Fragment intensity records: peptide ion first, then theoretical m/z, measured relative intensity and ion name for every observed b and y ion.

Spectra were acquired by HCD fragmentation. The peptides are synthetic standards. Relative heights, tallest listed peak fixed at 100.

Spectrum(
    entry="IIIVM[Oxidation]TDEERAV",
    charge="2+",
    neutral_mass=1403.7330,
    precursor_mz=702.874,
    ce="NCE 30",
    mz_values=[118.09, 227.18, 340.26, 345.22, 439.33, 474.27, 483.71, 533.25, 589.79, 603.31, 644.33, 646.33, 718.34, 819.38, 966.42, 1065.49, 1178.57, 1291.66],
    intensity_values=[2, 100, 33, 5, 7, 10, 12, 12, 8, 11, 3, 3, 16, 45, 62, 49, 45, 5],
    ion=["y(1)", "b(2)", "b(3)", "y(3)", "b(4)", "y(4)", "y(8)²⁺", "y(9)²⁺", "y(10)²⁺", "y(5)", "b(11)²⁺", "y(11)²⁺", "y(6)", "y(7)", "y(8)", "y(9)", "y(10)", "y(11)"]
)

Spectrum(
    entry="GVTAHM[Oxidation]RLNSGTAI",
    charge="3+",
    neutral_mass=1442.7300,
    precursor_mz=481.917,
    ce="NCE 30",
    mz_values=[132.10, 157.10, 203.14, 258.14, 385.19, 441.73, 466.24, 498.76, 542.27, 562.28, 570.78, 621.31, 644.33, 656.82],
    intensity_values=[91, 7, 23, 11, 2, 2, 6, 12, 8, 6, 46, 100, 2, 49],
    ion=["y(1)", "b(2)", "y(2)", "b(3)", "b(7)²⁺", "b(8)²⁺", "b(5)", "b(9)²⁺", "b(10)²⁺", "y(6)", "b(11)²⁺", "b(12)²⁺", "y(12)²⁺", "b(13)²⁺"]
)

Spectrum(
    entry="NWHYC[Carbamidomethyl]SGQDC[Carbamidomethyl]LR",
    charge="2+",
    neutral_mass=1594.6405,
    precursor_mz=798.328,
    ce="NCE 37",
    mz_values=[175.12, 301.13, 438.19, 448.23, 563.26, 648.27, 748.34, 835.37, 995.40, 1158.47, 1295.53],
    intensity_values=[31, 31, 22, 56, 9, 6, 7, 33, 76, 100, 10],
    ion=["y(1)", "b(2)", "b(3)", "y(3)", "y(4)", "y(10)²⁺", "y(6)", "y(7)", "y(8)", "y(9)", "y(10)"]
)

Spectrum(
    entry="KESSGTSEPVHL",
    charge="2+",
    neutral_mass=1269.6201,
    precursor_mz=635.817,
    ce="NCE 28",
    mz_values=[258.14, 269.16, 345.18, 368.23, 432.21, 452.21, 465.28, 489.23, 570.27, 590.28, 594.32, 677.31, 681.36, 782.40, 806.35, 839.43, 903.41, 926.46, 1002.47, 1013.49, 1142.53],
    intensity_values=[9, 100, 6, 3, 3, 3, 29, 2, 78, 4, 2, 2, 6, 3, 15, 6, 2, 5, 44, 23, 12],
    ion=["b(2)", "y(2)", "b(3)", "y(3)", "b(4)", "b(9)²⁺", "y(4)", "b(5)", "b(11)²⁺", "b(6)", "y(5)", "b(7)", "y(6)", "y(7)", "b(8)", "y(8)", "b(9)", "y(9)", "b(10)", "y(10)", "y(11)"]
)

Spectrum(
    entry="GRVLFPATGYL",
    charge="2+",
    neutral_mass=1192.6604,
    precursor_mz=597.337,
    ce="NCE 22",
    mz_values=[132.10, 295.17, 335.71, 352.19, 371.22, 421.75, 426.28, 450.26, 453.23, 524.27, 531.79, 573.35, 621.32, 670.40, 741.44, 768.39, 842.49, 899.51, 1062.57],
    intensity_values=[12, 28, 2, 12, 2, 7, 14, 27, 14, 2, 56, 71, 54, 2, 28, 9, 30, 100, 22],
    ion=["y(1)", "y(2)", "b(6)²⁺", "y(3)", "b(7)²⁺", "b(8)²⁺", "b(4)", "b(9)²⁺", "y(4)", "y(5)", "b(10)²⁺", "b(5)", "y(6)", "b(6)", "b(7)", "y(7)", "b(8)", "b(9)", "b(10)"]
)

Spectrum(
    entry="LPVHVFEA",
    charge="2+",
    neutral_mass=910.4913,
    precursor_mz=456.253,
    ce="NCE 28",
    mz_values=[211.14, 219.10, 273.67, 347.21, 366.17, 399.71, 411.73, 447.27, 465.23, 546.34, 602.29, 693.41, 701.36, 798.41, 822.45],
    intensity_values=[12, 17, 8, 15, 8, 59, 30, 40, 4, 58, 20, 57, 22, 100, 41],
    ion=["b(2)", "y(2)", "b(5)²⁺", "b(6)²⁺", "y(3)", "y(7)²⁺", "b(7)²⁺", "b(4)", "y(4)", "b(5)", "y(5)", "b(6)", "y(6)", "y(7)", "b(7)"]
)

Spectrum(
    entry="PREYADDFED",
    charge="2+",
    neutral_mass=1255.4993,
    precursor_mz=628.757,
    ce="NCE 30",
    mz_values=[134.04, 254.16, 263.09, 309.16, 366.67, 383.20, 410.16, 424.18, 497.72, 546.27, 562.24, 617.30, 732.33, 847.36, 994.43, 1123.47],
    intensity_values=[16, 5, 8, 2, 5, 4, 2, 43, 8, 5, 6, 9, 17, 100, 47, 4],
    ion=["y(1)", "b(2)", "y(2)", "b(5)²⁺", "b(6)²⁺", "b(3)", "y(3)", "b(7)²⁺", "b(8)²⁺", "b(4)", "b(9)²⁺", "b(5)", "b(6)", "b(7)", "b(8)", "b(9)"]
)

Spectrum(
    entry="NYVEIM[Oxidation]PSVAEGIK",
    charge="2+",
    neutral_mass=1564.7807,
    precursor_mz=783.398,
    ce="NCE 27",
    mz_values=[147.11, 278.11, 317.22, 377.18, 400.73, 446.26, 474.25, 506.22, 517.30, 530.79, 595.31, 616.37, 619.31, 644.84, 703.40, 726.38, 766.34, 800.45, 947.49, 1060.57, 1189.61, 1288.68],
    intensity_values=[4, 55, 7, 55, 1, 4, 4, 32, 7, 10, 2, 3, 10, 11, 3, 3, 11, 100, 51, 38, 69, 32],
    ion=["y(1)", "b(2)", "y(3)", "b(3)", "y(8)²⁺", "y(4)", "y(9)²⁺", "b(4)", "y(5)", "y(10)²⁺", "y(11)²⁺", "y(6)", "b(5)", "y(12)²⁺", "y(7)", "y(13)²⁺", "b(6)", "y(8)", "y(9)", "y(10)", "y(11)", "y(12)"]
)

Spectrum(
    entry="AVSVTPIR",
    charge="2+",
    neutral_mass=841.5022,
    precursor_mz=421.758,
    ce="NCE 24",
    mz_values=[171.11, 175.12, 243.66, 258.14, 336.71, 385.26, 486.30, 585.37, 672.40],
    intensity_values=[30, 1, 1, 5, 1, 11, 28, 11, 100],
    ion=["b(2)", "y(1)", "y(4)²⁺", "b(3)", "y(6)²⁺", "y(3)", "y(4)", "y(5)", "y(6)"]
)

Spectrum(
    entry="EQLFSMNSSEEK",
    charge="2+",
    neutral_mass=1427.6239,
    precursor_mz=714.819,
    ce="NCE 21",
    mz_values=[147.11, 258.11, 276.16, 371.19, 405.20, 492.23, 518.26, 529.73, 579.26, 586.27, 605.29, 650.30, 693.30, 736.33, 824.35, 911.38, 1058.45, 1171.53],
    intensity_values=[4, 31, 6, 21, 4, 6, 8, 7, 11, 15, 3, 3, 26, 1, 26, 100, 63, 39],
    ion=["y(1)", "b(2)", "y(2)", "b(3)", "y(3)", "y(4)", "b(4)", "y(9)²⁺", "y(5)", "y(10)²⁺", "b(5)", "y(11)²⁺", "y(6)", "b(6)", "y(7)", "y(8)", "y(9)", "y(10)"]
)

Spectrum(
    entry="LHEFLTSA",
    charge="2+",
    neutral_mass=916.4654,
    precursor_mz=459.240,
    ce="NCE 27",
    mz_values=[177.09, 251.15, 278.13, 320.68, 371.20, 380.19, 527.26, 640.35, 741.39, 828.43],
    intensity_values=[100, 23, 9, 1, 6, 23, 39, 46, 37, 7],
    ion=["y(2)", "b(2)", "y(3)", "b(5)²⁺", "b(6)²⁺", "b(3)", "b(4)", "b(5)", "b(6)", "b(7)"]
)

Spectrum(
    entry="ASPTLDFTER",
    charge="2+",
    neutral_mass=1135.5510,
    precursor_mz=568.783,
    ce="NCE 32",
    mz_values=[159.08, 175.12, 304.16, 357.18, 405.21, 489.75, 533.26, 552.28, 667.30, 780.39, 881.44, 978.49],
    intensity_values=[10, 5, 1, 1, 5, 100, 4, 20, 38, 53, 47, 28],
    ion=["b(2)", "y(1)", "y(2)", "b(4)", "y(3)", "y(8)²⁺", "y(9)²⁺", "y(4)", "y(5)", "y(6)", "y(7)", "y(8)"]
)

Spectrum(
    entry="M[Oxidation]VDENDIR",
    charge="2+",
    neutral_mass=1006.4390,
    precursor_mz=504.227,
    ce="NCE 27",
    mz_values=[175.12, 247.11, 288.20, 362.14, 403.23, 491.18, 517.27, 646.32, 720.25, 761.34, 860.41],
    intensity_values=[9, 20, 50, 7, 6, 2, 10, 18, 5, 100, 14],
    ion=["y(1)", "b(2)", "y(2)", "b(3)", "y(3)", "b(4)", "y(4)", "y(5)", "b(6)", "y(6)", "y(7)"]
)

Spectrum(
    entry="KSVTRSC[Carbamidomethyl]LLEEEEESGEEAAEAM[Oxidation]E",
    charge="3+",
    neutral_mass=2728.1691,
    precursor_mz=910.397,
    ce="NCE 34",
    mz_values=[148.06, 295.10, 315.20, 366.13, 410.21, 466.75, 495.18, 523.29, 566.21, 572.35, 587.82, 652.34, 716.86, 781.38, 819.41, 845.90, 889.42, 917.93, 932.50, 982.45, 1045.58, 1046.97, 1082.49, 1118.01, 1174.62, 1182.53, 1303.67, 1432.71],
    intensity_values=[21, 100, 2, 33, 2, 6, 2, 7, 3, 2, 14, 15, 13, 12, 3, 18, 10, 11, 6, 18, 10, 19, 16, 8, 9, 5, 7, 4],
    ion=["y(1)", "y(2)", "b(3)", "y(3)", "b(7)²⁺", "b(8)²⁺", "y(4)", "b(9)²⁺", "y(5)", "b(5)", "b(10)²⁺", "b(11)²⁺", "b(12)²⁺", "b(13)²⁺", "b(7)", "b(14)²⁺", "b(15)²⁺", "b(16)²⁺", "b(8)", "b(17)²⁺", "b(9)", "b(18)²⁺", "b(19)²⁺", "b(20)²⁺", "b(10)", "b(21)²⁺", "b(11)", "b(12)"]
)